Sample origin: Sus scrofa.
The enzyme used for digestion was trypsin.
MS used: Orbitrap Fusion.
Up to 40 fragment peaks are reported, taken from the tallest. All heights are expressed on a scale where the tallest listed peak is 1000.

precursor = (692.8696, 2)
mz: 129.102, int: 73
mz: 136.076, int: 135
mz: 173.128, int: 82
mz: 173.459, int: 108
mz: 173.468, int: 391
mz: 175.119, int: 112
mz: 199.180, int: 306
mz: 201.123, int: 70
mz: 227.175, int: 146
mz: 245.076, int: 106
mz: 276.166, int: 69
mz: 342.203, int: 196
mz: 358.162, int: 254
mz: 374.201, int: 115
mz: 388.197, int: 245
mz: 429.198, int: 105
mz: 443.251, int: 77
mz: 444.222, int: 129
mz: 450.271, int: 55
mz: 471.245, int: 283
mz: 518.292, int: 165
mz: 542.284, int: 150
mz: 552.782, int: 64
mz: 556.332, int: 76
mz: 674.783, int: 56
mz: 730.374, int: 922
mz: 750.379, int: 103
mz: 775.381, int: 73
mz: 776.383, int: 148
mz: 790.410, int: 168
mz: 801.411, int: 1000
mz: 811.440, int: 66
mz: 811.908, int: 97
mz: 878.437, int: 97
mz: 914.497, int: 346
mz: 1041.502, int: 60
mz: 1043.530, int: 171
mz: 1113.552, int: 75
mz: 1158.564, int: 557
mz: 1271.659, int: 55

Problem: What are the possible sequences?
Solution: ILDEIAPDIETR - 0.99

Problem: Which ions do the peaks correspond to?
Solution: {"y1": 175.119, "y2": 276.166, "y4": 518.292, "y6": 730.374, "y7": 801.411, "y8": 914.497, "y9": 1043.530, "y10": 1158.564, "y11": 1271.659, "b2": 227.175, "b3": 342.203, "b4": 471.245, "a2": 199.180, "a4": 443.251, "internal-DE": 245.076, "internal-LDE": 358.162, "internal-DEIA": 429.198}

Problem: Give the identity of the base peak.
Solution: m/z 801.411: y7, the last 7 residues (APDIETR), charge 1+.

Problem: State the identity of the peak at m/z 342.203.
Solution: The ion b3 accounts for m/z 342.203: the first 3 residues (ILD), charge 1+.